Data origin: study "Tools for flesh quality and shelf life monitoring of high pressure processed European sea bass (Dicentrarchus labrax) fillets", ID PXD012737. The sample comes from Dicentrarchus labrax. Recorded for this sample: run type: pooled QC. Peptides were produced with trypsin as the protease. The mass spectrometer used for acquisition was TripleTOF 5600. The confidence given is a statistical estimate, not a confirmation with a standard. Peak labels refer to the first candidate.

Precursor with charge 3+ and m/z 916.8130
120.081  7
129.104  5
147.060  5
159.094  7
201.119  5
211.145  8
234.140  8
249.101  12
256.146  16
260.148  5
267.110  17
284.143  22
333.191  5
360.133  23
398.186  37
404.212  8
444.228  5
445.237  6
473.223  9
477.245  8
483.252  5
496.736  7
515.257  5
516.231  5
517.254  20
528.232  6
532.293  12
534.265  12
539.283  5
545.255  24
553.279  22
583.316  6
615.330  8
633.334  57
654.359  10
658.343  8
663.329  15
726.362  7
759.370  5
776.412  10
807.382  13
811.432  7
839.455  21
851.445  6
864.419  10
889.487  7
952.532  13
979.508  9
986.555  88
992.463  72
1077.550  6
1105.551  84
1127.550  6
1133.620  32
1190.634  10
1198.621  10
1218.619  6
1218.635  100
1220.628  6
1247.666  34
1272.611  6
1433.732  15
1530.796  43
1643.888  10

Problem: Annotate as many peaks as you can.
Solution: 120.08 (immonium F) | 129.10 (y(1)-H2O) | 159.09 (immonium W) | 211.15 (internal-PI) | 249.10 (b(2)-H2O) | 267.11 (b(2)) | 333.19 (y(2)) | 360.13 (internal-C(+71.04)GQ) | 398.19 (internal-PWN) | 444.23 (internal-IGVC(+71.04)) | 477.25 (b(4)) | 496.74 (b(9)++) | 515.26 (y(4)-NH3) | 532.29 (y(4)) | 534.27 (b(5)) | 545.26 (internal-PWNF) | 553.28 (b(10)++) | 615.33 (b(6)-H2O) | 633.33 (b(6)) | 658.34 (b(12)++) | 663.33 (y(5)) | 776.41 (y(6)) | 807.38 (b(7)) | 864.42 (b(8)) | 889.49 (y(7)) | 986.56 (y(8)) | 992.46 (b(9)) | 1077.55 (a(10)) | 1105.55 (b(10)) | 1133.62 (y(9)) | 1190.63 (a(11)) | 1218.64 (b(11)) | 1247.67 (y(10)) | 1433.73 (y(11)) | 1530.80 (y(12)) | 1643.89 (y(13))

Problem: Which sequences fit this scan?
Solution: HEPIGVC(+71.04)GQIIPWNFPLLMQAWK
Match confidence: 99%

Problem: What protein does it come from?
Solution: aldehyde dehydrogenase (NAD(+)) (LOC127367446, A0A8C4I7D7), residues 210 to 232.

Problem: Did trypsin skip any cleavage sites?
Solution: No missed sites.

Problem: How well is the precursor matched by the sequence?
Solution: Using the theoretical m/z of 916.8099, one obtains an error of +3.3 ppm.

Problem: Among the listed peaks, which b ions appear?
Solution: b2, b4, b5, b6, b7, b8, b9, b10, b11 and b12.